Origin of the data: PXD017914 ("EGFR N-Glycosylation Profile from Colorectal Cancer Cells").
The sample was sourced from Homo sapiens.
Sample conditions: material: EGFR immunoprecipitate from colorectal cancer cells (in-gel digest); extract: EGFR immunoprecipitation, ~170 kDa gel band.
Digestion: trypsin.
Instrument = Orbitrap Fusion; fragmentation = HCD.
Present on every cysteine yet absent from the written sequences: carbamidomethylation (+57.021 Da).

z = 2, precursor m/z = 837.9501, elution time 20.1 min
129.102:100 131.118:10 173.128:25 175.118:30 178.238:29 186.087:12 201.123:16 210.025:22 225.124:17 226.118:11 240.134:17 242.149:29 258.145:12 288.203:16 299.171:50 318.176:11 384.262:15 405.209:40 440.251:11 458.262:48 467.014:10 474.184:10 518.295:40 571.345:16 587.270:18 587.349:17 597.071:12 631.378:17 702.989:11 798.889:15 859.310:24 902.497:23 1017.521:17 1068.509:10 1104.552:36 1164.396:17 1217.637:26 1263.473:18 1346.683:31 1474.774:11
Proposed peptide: SLKEISDGDVIISGNK
Probability: 99%
Alternatives: none in contention
Mods: none
Precursor mass error: +1.2 ppm
Matched intensity: 55%
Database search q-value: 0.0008
From protein: Epidermal growth factor receptor (EGFR, P00533)
Organism: Homo sapiens
Precursor neutral mass: 1673.886 Da
Order not fixed by the main ion series: S1-L2, G8-V10, G14-K16
Annotation:
- 129.102: y1-H2O
- 173.128: a2
- 201.123: b2
- 240.134: int(KE-H2O)
- 258.145: int(KE)
- 318.176: y3
- 405.209: y4
- 440.251: b4-H2O
- 458.262: b4
- 518.295: y5
- 571.345: b5
- 631.378: y6
- 902.497: y9
- 1017.521: y10
- 1104.552: y11
- 1217.637: y12
- 1346.683: y13
- 1474.774: y14